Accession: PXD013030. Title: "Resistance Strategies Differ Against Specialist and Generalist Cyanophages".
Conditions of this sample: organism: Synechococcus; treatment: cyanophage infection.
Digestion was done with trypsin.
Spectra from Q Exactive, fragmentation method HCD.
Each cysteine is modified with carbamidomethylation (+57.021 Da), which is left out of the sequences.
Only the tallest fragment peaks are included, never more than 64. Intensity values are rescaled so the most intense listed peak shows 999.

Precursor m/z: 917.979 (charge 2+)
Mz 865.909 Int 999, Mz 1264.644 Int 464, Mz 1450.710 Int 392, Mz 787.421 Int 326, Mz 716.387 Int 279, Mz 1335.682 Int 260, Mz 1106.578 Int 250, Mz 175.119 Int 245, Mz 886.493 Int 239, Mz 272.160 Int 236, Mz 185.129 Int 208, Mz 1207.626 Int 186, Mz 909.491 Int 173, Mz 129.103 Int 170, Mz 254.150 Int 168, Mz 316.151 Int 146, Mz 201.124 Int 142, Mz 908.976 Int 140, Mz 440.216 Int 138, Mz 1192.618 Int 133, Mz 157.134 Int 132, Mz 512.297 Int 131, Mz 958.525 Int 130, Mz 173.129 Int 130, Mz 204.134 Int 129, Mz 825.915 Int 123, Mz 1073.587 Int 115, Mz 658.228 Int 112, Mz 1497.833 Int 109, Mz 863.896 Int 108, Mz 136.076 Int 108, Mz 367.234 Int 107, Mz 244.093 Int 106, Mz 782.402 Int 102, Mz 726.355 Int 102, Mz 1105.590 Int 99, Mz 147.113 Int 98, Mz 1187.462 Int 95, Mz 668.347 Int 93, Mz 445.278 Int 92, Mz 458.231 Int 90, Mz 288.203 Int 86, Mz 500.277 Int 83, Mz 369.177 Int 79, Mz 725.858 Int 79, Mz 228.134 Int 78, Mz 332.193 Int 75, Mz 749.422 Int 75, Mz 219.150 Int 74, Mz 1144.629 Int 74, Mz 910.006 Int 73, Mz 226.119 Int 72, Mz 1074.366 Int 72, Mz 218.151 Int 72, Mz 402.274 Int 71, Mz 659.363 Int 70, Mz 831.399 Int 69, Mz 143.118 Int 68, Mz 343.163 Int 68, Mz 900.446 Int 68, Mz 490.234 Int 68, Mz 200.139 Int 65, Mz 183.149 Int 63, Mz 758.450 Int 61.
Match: no reliable match
Measured neutral mass: 1833.943 Da